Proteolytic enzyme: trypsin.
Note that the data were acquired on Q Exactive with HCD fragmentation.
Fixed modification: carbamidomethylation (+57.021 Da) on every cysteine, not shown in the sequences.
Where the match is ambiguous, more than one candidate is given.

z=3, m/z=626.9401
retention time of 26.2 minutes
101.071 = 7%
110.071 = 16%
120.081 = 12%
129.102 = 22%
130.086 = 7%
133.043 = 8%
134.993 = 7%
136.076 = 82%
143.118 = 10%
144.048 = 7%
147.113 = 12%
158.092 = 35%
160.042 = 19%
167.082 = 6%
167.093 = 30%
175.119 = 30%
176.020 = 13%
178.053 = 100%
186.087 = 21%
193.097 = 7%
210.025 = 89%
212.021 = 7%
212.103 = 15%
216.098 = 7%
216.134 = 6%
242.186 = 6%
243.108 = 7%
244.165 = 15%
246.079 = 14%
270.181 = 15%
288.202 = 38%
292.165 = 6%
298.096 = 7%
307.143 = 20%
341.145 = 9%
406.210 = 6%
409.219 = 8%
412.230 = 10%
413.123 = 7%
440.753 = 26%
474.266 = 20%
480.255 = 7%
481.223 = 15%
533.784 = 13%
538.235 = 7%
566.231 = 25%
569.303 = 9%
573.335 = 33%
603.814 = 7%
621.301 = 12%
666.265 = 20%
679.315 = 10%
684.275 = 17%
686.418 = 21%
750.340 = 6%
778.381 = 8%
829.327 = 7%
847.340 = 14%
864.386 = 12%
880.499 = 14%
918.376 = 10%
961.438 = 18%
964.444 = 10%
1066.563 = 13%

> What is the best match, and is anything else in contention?
- HCDLGTYAPNEGSAVCK, 0.99

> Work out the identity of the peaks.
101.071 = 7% unassigned
110.071 = 16% imm(H)
120.081 = 12% unassigned
129.102 = 22% y1-H2O
130.086 = 7% y1-NH3
133.043 = 8% imm(C(cam))
134.993 = 7% unassigned
136.076 = 82% imm(Y)
143.118 = 10% unassigned
144.048 = 7% unassigned
147.113 = 12% y1
158.092 = 35% unassigned
160.042 = 19% unassigned
167.082 = 6% unassigned
167.093 = 30% unassigned
175.119 = 30% unassigned
176.020 = 13% unassigned
178.053 = 100% unassigned
186.087 = 21% unassigned
193.097 = 7% unassigned
210.025 = 89% unassigned
212.021 = 7% unassigned
212.103 = 15% unassigned
216.098 = 7% internal GSA
216.134 = 6% unassigned
242.186 = 6% unassigned
243.108 = 7% unassigned
244.165 = 15% unassigned
246.079 = 14% unassigned
270.181 = 15% unassigned
288.202 = 38% unassigned
292.165 = 6% unassigned
298.096 = 7% b2
307.143 = 20% y2
341.145 = 9% internal PNE
406.210 = 6% y3
409.219 = 8% unassigned
412.230 = 10% unassigned
413.123 = 7% b3
440.753 = 26% unassigned
474.266 = 20% unassigned
480.255 = 7% unassigned
481.223 = 15% y9^2
533.784 = 13% unassigned
538.235 = 7% unassigned
566.231 = 25% unassigned
569.303 = 9% unassigned
573.335 = 33% unassigned
603.814 = 7% unassigned
621.301 = 12% y6
666.265 = 20% b6-H2O
679.315 = 10% unassigned
684.275 = 17% b6
686.418 = 21% unassigned
750.340 = 6% y7
778.381 = 8% unassigned
829.327 = 7% b7-H2O
847.340 = 14% b7
864.386 = 12% y8
880.499 = 14% unassigned
918.376 = 10% b8
961.438 = 18% y9
964.444 = 10% unassigned
1066.563 = 13% unassigned

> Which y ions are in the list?
y1, y2, y3, y6, y7, y8 and y9.

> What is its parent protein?
MACPF domain-containing protein (BOX15_Mlig022132g2, A0A267E1U5), residues 1311 to 1327; it is shared, with other genes numbering 1.